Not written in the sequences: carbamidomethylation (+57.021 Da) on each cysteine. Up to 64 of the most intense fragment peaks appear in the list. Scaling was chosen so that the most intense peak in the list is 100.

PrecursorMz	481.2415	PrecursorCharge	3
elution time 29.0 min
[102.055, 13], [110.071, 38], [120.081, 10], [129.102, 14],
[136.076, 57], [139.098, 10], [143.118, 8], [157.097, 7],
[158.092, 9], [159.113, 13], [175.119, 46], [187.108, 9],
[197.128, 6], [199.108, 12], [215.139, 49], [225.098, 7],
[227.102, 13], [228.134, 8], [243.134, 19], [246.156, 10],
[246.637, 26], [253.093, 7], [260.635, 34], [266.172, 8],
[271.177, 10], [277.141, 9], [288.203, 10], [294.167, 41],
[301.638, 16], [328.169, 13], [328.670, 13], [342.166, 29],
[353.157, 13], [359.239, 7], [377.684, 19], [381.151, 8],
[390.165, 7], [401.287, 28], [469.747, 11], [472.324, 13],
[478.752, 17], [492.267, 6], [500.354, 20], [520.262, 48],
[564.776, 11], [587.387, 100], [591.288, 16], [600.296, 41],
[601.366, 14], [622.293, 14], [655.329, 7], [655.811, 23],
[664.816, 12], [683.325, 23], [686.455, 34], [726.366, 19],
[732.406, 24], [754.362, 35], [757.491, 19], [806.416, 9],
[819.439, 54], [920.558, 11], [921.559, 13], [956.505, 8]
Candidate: LEAGDHSMELLAR (prob. 0.99)
Modified residues: none
Elemental formula: C60H100N18O21S
Calculated monoisotopic mass: 1440.7031 Da
Matched intensity: 35%
Cleavages seen: 11 of 12
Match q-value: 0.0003
Protein: SPARC (sparc.S, Q7ZXF8)
Ions assigned:
819.439: y7
215.139: a2
175.119: y1
600.296: y11(2+)
110.071: Imm-H
732.406: y6
655.811: y12-H2O(2+)
243.134: b2
478.752: y8(2+)
591.288: y11-H2O(2+)
601.366: y5
472.324: y4
102.055: Imm-E
664.816: y12(2+)
564.776: y10(2+)
469.747: y8-H2O(2+)
246.156: y2
158.092: y1-NH3
381.151: internal-AGDH
956.505: y8
359.239: y3
Likely co-fragmented peptide: RHPEYAVSVLLR, charge 3, m/z 480.61; its peaks: y2 288.203, b2 294.167, y3 401.287, y4 500.354, b4 520.262, y5 587.387, b5 683.325, y6 686.455, b6 754.362, y7 757.491, y8 920.558

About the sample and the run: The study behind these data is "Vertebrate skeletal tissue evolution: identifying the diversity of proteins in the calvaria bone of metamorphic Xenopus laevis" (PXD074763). Source species: Xenopus laevis. Sample conditions: material: calvaria bone (frontoparietal); time: stage NF60 (metamorphic tadpole). Enzyme used for proteolysis: trypsin. The measurements used Q Exactive HF-X as the mass spectrometer and HCD for fragmentation.